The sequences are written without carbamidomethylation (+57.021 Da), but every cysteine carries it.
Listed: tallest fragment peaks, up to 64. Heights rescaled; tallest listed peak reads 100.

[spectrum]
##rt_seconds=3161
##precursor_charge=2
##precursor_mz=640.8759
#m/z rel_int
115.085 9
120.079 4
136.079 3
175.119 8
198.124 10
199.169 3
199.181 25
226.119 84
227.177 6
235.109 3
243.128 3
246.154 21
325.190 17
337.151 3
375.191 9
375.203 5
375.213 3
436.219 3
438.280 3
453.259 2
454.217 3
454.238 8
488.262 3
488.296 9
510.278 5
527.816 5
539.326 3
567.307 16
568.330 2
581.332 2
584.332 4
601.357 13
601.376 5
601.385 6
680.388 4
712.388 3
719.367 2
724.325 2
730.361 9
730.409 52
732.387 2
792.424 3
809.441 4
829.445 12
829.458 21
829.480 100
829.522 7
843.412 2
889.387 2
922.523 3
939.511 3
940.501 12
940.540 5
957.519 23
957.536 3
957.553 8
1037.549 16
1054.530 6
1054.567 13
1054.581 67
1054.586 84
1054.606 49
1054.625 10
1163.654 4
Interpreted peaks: y1+ +R 175.119, y2+ +A 246.154, y3+ +E 375.203, y5+ +LI 601.376, y6+ +E 730.409, y7+ +V 829.480, y8+ +Q 957.536, y9+ +P 1054.586, y10++ +L 584.332, b2+ +LL 227.177, b6+ 680.388, y6-H2O+ 712.388, y8-H2O+ 939.511, y8-NH3+ 940.501, y9-NH3+ 1037.549, a2+ 199.181, int PQ-CO 198.124, int PQ 226.119
Peptide: LLPQVELIEAR
Estimated confidence: 0.99
Next best: -
Mods: none | Precursor mass error: -9.9 ppm | Explained intensity: 53% | Bond coverage: 9 of 10 | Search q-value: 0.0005 | Observed mass: 1279.737 Da | Order not fixed by the main ion series: none

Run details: The enzyme used for digestion was trypsin. Measurements were performed with Orbitrap Fusion as the instrument.